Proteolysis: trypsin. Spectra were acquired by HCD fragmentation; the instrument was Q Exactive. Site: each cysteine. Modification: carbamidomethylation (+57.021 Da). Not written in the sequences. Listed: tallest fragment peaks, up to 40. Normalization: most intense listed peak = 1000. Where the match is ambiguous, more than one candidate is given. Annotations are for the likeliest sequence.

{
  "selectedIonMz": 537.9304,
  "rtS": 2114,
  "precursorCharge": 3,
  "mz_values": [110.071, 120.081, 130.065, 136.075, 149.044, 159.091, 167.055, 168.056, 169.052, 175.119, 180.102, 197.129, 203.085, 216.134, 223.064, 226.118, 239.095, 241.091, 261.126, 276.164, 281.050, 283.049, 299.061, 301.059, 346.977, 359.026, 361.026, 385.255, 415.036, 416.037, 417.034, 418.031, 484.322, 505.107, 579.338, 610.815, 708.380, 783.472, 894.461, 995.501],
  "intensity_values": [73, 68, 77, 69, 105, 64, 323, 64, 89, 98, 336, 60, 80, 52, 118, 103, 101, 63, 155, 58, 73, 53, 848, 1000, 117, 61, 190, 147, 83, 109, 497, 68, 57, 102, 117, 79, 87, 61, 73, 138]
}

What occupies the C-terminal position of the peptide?
R (arginine).

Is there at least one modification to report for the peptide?
Yes. On the peptide: oxidation on M2.

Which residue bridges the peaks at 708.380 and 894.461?
Subtraction gives 186.081, which matches the residue mass of tryptophan (W) (186.079).

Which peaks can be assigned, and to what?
{"y1 +R": 175.119, "y3 +PL": 385.255, "y5 +GH": 579.338, "y6 +E": 708.380, "y7 +W": 894.461, "y8 +T": 995.501, "y10 2+ +PQ": 610.815, "b2 +IM[Oxidation]": 261.126, "b2-CH4SO": 197.129, "imm. H": 110.071, "imm. W": 159.091}

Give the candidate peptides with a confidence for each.
IM[Oxidation]MPQTWEGHPLR
Estimated confidence: 0.95

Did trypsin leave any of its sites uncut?
No missed sites.

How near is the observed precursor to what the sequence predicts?
The calculated m/z equals 537.9305; accordingly, the error equals -0.2 ppm.

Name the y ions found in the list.
y1, y3, y5, y6, y7, y8 and y10.